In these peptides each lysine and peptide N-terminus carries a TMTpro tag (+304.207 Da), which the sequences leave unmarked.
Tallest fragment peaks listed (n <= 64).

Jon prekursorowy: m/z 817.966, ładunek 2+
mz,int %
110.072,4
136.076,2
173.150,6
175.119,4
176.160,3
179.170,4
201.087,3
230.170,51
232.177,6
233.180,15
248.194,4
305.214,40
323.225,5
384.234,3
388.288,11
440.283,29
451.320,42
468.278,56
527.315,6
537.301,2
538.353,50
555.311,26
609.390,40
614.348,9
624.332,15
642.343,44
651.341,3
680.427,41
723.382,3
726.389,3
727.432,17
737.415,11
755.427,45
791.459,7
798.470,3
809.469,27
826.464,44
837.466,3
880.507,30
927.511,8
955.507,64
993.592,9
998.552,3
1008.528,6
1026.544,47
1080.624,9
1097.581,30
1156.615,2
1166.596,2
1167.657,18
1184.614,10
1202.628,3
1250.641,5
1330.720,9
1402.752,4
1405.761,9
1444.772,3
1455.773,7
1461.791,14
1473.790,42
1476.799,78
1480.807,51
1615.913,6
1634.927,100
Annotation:
mz,ion
1634.93,prec
955.51,b6
468.28,b1
538.35,y2
1026.54,b7
755.43,b4
642.34,b3
826.46,b5
451.32,y1
680.43,y4
609.39,y3
305.21,whole tag
880.51,y6
1097.58,b8
440.28,a1
809.47,y5
555.31,b2
1167.66,y9
727.43,a4
624.33,b3-H2O
737.42,b4-H2O
1184.61,b9
1080.62,y8
993.59,y7
614.35,a3
927.51,a6
791.46,y5-H2O
1008.53,b7-H2O
527.32,a2
798.47,a5
998.55,a7
201.09,internal AE
537.30,b2-H2O
1156.62,a9
136.08,Y immonium
1166.60,b9-H2O
Best hit: YSSLAEAASK, 99%
Modifications: only the fixed ones
Calculated monoisotopic mass: 1633.9172 Da
Share of listed intensity explained: 71%
Bond coverage: 9 of 9
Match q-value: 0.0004
Organism: Homo sapiens

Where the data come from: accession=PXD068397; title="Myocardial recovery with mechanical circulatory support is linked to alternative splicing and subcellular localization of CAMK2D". The sample was prepared from Homo sapiens. Protease: trypsin. Instrument = Q Exactive HF-X. Multiply charged fragments may be listed at their singly charged m/z, since the data were charge-deconvoluted.